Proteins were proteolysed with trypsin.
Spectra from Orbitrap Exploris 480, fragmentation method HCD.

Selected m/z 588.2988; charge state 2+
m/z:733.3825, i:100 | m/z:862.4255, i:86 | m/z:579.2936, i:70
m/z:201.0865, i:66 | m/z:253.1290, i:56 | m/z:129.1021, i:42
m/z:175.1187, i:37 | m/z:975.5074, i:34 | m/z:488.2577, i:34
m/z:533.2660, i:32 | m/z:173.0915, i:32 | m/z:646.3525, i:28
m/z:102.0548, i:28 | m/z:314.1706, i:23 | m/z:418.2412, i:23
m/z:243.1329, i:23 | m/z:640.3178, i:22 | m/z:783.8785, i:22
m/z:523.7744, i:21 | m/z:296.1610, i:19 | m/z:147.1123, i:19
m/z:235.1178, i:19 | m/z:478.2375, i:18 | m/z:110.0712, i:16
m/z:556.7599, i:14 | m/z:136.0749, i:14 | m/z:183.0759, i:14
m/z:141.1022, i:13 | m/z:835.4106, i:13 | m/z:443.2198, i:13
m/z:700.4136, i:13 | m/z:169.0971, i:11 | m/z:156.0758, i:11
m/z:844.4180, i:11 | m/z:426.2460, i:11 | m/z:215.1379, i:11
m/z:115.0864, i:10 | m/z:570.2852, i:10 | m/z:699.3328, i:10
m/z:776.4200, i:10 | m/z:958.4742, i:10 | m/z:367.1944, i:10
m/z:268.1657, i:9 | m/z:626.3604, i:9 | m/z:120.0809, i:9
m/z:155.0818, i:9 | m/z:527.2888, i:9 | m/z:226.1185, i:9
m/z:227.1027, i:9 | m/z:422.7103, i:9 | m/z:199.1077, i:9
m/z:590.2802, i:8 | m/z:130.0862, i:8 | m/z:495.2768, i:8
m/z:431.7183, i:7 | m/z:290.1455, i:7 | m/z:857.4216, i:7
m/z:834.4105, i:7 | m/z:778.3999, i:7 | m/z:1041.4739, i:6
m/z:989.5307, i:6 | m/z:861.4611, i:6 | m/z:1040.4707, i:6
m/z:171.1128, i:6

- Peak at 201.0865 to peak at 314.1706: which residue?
  Difference 113.0841, in line with leucine or isoleucine (L/I) (residue mass 113.0841).

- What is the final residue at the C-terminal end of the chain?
  Arginine, symbol R.

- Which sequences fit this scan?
  EALESLDKDR
Probability correct: 0.99

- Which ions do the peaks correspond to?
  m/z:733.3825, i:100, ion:y6 | m/z:862.4255, i:86, ion:y7 | m/z:579.2936, i:70, ion:precursor-H2O++
m/z:201.0865, i:66, ion:b2 | m/z:253.1290, i:56, ion:unknown | m/z:129.1021, i:42, ion:unknown
m/z:175.1187, i:37, ion:y1 | m/z:975.5074, i:34, ion:y8 | m/z:488.2577, i:34, ion:y8++
m/z:533.2660, i:32, ion:y4 | m/z:173.0915, i:32, ion:a2 | m/z:646.3525, i:28, ion:y5
m/z:102.0548, i:28, ion:a1 | m/z:314.1706, i:23, ion:b3 | m/z:418.2412, i:23, ion:y3
m/z:243.1329, i:23, ion:int LE | m/z:640.3178, i:22, ion:unknown | m/z:783.8785, i:22, ion:unknown
m/z:523.7744, i:21, ion:y9++ | m/z:296.1610, i:19, ion:b3-H2O | m/z:147.1123, i:19, ion:unknown
m/z:235.1178, i:19, ion:unknown | m/z:478.2375, i:18, ion:unknown | m/z:110.0712, i:16, ion:unknown
m/z:556.7599, i:14, ion:unknown | m/z:136.0749, i:14, ion:unknown | m/z:183.0759, i:14, ion:b2-H2O
m/z:141.1022, i:13, ion:unknown | m/z:835.4106, i:13, ion:unknown | m/z:443.2198, i:13, ion:unknown
m/z:700.4136, i:13, ion:unknown | m/z:169.0971, i:11, ion:unknown | m/z:156.0758, i:11, ion:unknown
m/z:844.4180, i:11, ion:y7-H2O | m/z:426.2460, i:11, ion:unknown | m/z:215.1379, i:11, ion:int LE-CO
m/z:115.0864, i:10, ion:unknown | m/z:570.2852, i:10, ion:unknown | m/z:699.3328, i:10, ion:unknown
m/z:776.4200, i:10, ion:unknown | m/z:958.4742, i:10, ion:y8-NH3 | m/z:367.1944, i:10, ion:y6++
m/z:268.1657, i:9, ion:unknown | m/z:626.3604, i:9, ion:unknown | m/z:120.0809, i:9, ion:unknown
m/z:155.0818, i:9, ion:unknown | m/z:527.2888, i:9, ion:unknown | m/z:226.1185, i:9, ion:unknown
m/z:227.1027, i:9, ion:unknown | m/z:422.7103, i:9, ion:y7-H2O++ | m/z:199.1077, i:9, ion:unknown
m/z:590.2802, i:8, ion:unknown | m/z:130.0862, i:8, ion:unknown | m/z:495.2768, i:8, ion:unknown
m/z:431.7183, i:7, ion:y7++ | m/z:290.1455, i:7, ion:y2 | m/z:857.4216, i:7, ion:unknown
m/z:834.4105, i:7, ion:unknown | m/z:778.3999, i:7, ion:unknown | m/z:1041.4739, i:6, ion:unknown
m/z:989.5307, i:6, ion:unknown | m/z:861.4611, i:6, ion:unknown | m/z:1040.4707, i:6, ion:unknown
m/z:171.1128, i:6, ion:unknown

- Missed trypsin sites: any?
  Cleavage did not occur after K8; the total is 1.

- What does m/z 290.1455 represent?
  mz=290.1455; ion=y2; description=the last 2 residues (DR), charge 1+

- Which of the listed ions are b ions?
  b2 and b3.